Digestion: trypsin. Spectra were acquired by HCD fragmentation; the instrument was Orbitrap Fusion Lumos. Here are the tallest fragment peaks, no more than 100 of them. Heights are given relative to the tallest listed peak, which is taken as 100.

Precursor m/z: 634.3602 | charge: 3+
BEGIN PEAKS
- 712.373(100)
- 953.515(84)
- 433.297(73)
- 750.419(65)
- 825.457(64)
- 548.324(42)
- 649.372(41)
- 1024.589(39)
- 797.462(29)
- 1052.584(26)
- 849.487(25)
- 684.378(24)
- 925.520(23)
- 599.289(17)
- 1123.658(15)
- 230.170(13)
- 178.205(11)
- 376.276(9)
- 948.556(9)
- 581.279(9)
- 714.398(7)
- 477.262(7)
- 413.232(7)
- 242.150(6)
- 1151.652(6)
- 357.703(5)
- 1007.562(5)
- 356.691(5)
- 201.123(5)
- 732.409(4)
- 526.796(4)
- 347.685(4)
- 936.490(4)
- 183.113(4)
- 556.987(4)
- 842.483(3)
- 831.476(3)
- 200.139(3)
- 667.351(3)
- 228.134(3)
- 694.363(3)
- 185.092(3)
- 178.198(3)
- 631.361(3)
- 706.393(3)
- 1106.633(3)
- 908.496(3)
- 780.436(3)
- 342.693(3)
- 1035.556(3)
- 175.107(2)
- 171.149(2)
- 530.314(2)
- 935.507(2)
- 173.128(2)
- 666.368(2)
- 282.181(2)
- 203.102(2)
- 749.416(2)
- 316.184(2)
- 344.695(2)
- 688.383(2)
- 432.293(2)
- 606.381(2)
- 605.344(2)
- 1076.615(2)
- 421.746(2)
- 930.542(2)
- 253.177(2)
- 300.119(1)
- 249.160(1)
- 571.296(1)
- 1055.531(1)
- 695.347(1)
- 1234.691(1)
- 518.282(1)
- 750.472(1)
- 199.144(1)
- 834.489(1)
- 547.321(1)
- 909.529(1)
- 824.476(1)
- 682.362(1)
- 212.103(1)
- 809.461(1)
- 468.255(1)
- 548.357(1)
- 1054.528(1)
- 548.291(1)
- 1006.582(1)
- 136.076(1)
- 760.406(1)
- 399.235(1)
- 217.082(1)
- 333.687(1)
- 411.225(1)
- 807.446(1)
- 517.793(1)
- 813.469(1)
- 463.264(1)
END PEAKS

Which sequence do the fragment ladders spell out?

The uncharged mass of the precursor at m/z 634.3602 (3+) is 1900.059 Da.

y ladder, read from the C-terminal end, beginning with water plus a proton (19.018):
y1 376.276: +357.258 = K(+229.16)
y2 433.297: +57.021 = G
y3 548.324: +115.027 = D
y4 649.372: +101.048 = T
y5 750.419: +101.047 = T
y6 849.487: +99.068 = V
y7 948.556: +99.069 = V
y8 1076.615: +128.059 = Q
Step from the last y ion to MH+: 824.45 = a stretch of undetermined residues

Start at 1.007 (a proton) and follow the b series from the N-terminus:
b? 599.289: +598.282 = a stretch of undetermined residues
b? 712.373: +113.084 = L/I
b? 825.457: +113.084 = L/I
b? 953.515: +128.058 = Q
b? 1052.584: +99.069 = V
b? 1151.652: +99.068 = V

These singly charged ions give only part of the sequence: [598.282 Da]LLQVVTTDGK[TMT6plex]. Any L could be I.

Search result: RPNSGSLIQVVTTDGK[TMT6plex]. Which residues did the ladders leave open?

- RPNSGS: calculated 598.282, observed 598.282
Total: 1900.058 Da calculated, 1900.059 Da from the precursor.

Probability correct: 99%
Labelled peaks:
712.373  b7
953.515  b9
433.297  y2
750.419  y5
825.457  b8
548.324  y3
649.372  y4
1024.589  a10
797.462  a8
1052.584  b10
849.487  y6
684.378  a7
925.520  a9
599.289  b6
1123.658  a11
230.170  tag ion
376.276  y1
948.556  y7
581.279  b6-H2O
477.262  b9++
413.232  b8++
242.150  int(IQ)
1151.652  b11
356.691  b7++
201.123  int(SL)
732.409  y5-H2O
526.796  b10++
347.685  b7-H2O++
936.490  b9-NH3
183.113  int(SL-H2O)
831.476  y6-H2O
200.139  int(QV-CO)
228.134  int(QV)
694.363  b7-H2O
185.092  int(TT-H2O)
631.361  y4-H2O
1035.556  b10-NH3
175.107  int(TT-CO)
171.149  int(VV-CO)
530.314  y3-H2O
935.507  b9-H2O
173.128  int(SL-CO)
203.102  int(TT)
316.184  y4-H2O++
1076.615  y8
930.542  y7-H2O
571.296  a6
695.347  b7-NH3
1234.691  b12-H2O
518.282  b10-NH3++
199.144  int(VV)
212.103  int(PN)
468.255  b9-H2O++
217.082  int(TD)
807.446  b8-H2O
517.793  b10-H2O++